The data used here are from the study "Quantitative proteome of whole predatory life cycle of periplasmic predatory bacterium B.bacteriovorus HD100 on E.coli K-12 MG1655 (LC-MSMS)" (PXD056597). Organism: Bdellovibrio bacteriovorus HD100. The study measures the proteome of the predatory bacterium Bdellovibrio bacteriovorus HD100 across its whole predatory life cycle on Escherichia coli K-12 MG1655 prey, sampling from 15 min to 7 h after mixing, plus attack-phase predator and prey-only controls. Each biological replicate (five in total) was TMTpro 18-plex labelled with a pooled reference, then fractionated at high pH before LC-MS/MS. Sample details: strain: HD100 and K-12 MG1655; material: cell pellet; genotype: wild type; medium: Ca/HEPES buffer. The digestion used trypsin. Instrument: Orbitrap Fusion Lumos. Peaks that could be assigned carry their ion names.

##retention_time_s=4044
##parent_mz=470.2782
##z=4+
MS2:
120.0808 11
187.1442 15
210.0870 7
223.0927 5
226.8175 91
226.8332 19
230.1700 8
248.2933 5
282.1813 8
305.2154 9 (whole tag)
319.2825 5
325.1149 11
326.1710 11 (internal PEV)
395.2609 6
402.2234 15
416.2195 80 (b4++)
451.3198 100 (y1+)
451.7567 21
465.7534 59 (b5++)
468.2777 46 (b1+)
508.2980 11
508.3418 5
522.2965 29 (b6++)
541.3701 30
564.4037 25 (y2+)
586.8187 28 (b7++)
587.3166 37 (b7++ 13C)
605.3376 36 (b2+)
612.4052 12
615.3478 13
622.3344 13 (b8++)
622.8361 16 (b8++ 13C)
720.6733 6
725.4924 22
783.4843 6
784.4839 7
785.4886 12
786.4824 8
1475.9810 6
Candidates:
#1 (tmtpro)-YHPEVIEAALK(tmtpro): 99%
PTMs: a TMTpro tag on the N-terminus and a TMTpro tag on K11; Formula: C75[13C]14H142N16[15N]4O23; Share of listed intensity explained: 57%; Bonds covered: 9 of 10; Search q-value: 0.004; Protein match: Penicillin-binding protein (Bd2460, Q6MKD9); Location: 632-642; Protein's organism: Bdellovibrio bacteriovorus; Order not fixed by the main ion series: P3-E4